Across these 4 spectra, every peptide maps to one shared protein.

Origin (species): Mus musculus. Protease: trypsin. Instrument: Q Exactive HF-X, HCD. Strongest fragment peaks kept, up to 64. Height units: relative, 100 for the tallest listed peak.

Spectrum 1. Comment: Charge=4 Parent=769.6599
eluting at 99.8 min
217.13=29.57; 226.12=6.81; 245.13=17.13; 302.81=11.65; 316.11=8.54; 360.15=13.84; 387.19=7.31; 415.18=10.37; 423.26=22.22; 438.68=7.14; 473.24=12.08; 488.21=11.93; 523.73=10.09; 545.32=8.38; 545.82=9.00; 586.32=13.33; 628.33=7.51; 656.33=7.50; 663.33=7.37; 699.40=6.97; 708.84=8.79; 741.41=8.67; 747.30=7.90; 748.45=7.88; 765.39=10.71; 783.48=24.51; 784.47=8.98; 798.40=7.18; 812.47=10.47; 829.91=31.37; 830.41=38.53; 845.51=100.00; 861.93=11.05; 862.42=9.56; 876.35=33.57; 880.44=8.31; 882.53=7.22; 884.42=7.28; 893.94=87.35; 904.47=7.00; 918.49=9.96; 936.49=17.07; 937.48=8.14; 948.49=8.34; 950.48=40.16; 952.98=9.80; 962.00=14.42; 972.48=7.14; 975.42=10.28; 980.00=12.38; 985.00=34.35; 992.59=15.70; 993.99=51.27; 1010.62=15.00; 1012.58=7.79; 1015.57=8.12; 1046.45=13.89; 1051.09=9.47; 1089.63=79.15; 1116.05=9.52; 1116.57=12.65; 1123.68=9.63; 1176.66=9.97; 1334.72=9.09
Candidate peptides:
#1 ARNM[Oxidation]EEEVAITRIEQLSPFPFDLLLK | confident
Ion assignments:
ion	m/z
y6	748.45
y7	845.51
y7++	423.26
y8	992.59
y9	1089.63
y9++	545.32
y10	1176.66
y18++	1051.09
b6	747.30
b7	876.35
b7++	438.68
b8	975.42
b8++	488.21
b9	1046.45
b9++	523.73
b12++	708.84
b13++	765.39
b14++	829.91
b15++	893.94
b16++	950.48
b17++	993.99
b19++	1116.05
b17-H2O++	985.00
int PF-CO	217.13
int PF	245.13
int PFD	360.15
int PFDLL	586.32
y9++ 13C	545.82
b14++ 13C	830.41

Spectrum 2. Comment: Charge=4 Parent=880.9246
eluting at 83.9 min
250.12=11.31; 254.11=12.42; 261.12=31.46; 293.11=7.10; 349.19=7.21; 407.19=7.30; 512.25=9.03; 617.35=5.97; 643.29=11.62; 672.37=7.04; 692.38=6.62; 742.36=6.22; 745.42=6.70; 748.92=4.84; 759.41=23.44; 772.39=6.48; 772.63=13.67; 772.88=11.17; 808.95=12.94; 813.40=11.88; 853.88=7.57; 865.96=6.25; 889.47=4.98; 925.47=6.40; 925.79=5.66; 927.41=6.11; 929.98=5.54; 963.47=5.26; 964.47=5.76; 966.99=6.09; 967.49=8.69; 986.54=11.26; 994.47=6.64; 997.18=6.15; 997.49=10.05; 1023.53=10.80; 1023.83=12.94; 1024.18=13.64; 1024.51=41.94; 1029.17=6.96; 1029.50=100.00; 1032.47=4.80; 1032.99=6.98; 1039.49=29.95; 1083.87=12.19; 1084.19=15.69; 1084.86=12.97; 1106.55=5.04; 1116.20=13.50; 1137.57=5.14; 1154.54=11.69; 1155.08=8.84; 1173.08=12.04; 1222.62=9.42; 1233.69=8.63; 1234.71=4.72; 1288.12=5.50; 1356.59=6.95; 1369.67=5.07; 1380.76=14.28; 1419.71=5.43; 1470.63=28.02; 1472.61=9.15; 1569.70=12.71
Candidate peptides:
#1 SSPYPTDVARVVNAPIFHVNSDDPEAVMYVCK | confident
Ion assignments:
ion	m/z
y2	250.12
y3	349.19
y4	512.25
y5	643.29
y6	742.36
y7	813.40
y9	1039.49
y10	1154.54
y12	1356.59
y13	1470.63
y14	1569.70
y15++	853.88
y16++	927.41
y18++	1032.47
y26+++	963.47
y28+++	1029.50
y29+++	1083.87
y30+++	1116.20
b3-H2O	254.11
b13-NH3	1369.67
b18-H2O++	967.49
int PY	261.12

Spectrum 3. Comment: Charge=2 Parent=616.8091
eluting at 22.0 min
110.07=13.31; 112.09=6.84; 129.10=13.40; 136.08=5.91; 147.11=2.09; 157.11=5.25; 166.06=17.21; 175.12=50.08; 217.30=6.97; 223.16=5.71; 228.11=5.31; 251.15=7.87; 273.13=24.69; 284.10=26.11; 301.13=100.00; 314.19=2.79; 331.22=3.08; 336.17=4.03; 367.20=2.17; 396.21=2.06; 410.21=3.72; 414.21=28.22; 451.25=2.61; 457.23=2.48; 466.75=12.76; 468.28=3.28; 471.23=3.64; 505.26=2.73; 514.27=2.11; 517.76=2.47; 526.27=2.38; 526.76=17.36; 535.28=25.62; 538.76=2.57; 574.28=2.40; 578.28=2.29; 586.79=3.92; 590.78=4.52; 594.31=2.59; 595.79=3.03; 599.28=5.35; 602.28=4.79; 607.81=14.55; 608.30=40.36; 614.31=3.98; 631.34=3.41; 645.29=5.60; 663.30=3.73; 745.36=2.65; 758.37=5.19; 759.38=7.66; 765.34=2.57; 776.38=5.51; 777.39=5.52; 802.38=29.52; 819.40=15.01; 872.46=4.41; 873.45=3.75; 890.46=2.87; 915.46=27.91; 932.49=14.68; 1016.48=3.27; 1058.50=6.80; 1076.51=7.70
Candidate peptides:
#1 YHLGMYHRR | confident
Ion assignments:
ion	m/z
y1	175.12
y2	331.22
y3	468.28
y4	631.34
y6	819.40
y6++	410.21
y7	932.49
y7++	466.75
y8++	535.28
b2	301.13
b3	414.21
b4	471.23
b5	602.28
b6	765.34
b8	1058.50
y1-H2O	157.11
y2-NH3	314.19
y3-NH3	451.25
y4-NH3	614.31
y5-NH3	745.36
y6-NH3	802.38
y7-NH3	915.46
y8-NH3++	526.76
b3-H2O	396.21
a2	273.13
a5	574.28
parent-H2O++	607.81
parent-NH3++	608.30
int HL-CO	223.16
int HL	251.15
int YHR	457.23
H immonium	110.07
R-NH3 immonium	112.09
Y immonium	136.08

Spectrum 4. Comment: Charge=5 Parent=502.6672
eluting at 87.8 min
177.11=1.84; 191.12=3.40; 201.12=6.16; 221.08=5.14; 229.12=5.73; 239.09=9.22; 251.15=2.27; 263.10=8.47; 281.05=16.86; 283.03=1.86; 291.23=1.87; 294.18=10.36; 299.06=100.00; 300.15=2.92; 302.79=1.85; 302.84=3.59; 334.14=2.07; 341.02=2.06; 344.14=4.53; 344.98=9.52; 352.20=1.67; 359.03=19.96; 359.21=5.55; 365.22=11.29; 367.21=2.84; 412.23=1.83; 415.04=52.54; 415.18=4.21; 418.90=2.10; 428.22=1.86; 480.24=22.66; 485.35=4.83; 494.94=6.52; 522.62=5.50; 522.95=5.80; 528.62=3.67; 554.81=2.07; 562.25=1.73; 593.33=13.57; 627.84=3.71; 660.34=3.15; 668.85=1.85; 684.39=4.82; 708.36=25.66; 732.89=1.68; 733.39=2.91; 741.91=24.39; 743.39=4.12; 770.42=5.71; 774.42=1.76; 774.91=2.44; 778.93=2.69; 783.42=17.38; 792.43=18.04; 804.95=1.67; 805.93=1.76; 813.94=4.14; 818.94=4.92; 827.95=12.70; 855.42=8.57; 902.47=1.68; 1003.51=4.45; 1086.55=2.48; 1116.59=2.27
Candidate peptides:
#1 KTHLTELQRFLDTAFDLDAFK | confident
Ion assignments:
ion	m/z
y2	294.18
y3	365.22
y4	480.24
y5	593.33
y6	708.36
y7	855.42
y7++	428.22
b3	367.21
b7++	412.23
b10++	627.84
b10+++	418.90
b11++	684.39
b12++	741.91
b12+++	494.94
b13++	792.43
b13+++	528.62
b14++	827.95
b12-H2O++	732.89
b12-NH3++	733.39
b13-H2O++	783.42
b14-H2O++	818.94
int LDA	300.15
int AFD	334.14
int DLD	344.14
int THL	352.20
int DLDA	415.18

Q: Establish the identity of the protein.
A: 2-oxoglutarate dehydrogenase complex component E1 (Ogdh, Q60597).

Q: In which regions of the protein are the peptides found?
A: YHLGMYHRR (349-357), SSPYPTDVARVVNAPIFHVNSDDPEAVMYVCK (457-488), ARNMEEEVAITRIEQLSPFPFDLLLK (918-943), KTHLTELQRFLDTAFDLDAFK (1000-1020).

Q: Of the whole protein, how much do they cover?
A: 9% of the sequence (88 out of 1023 residues).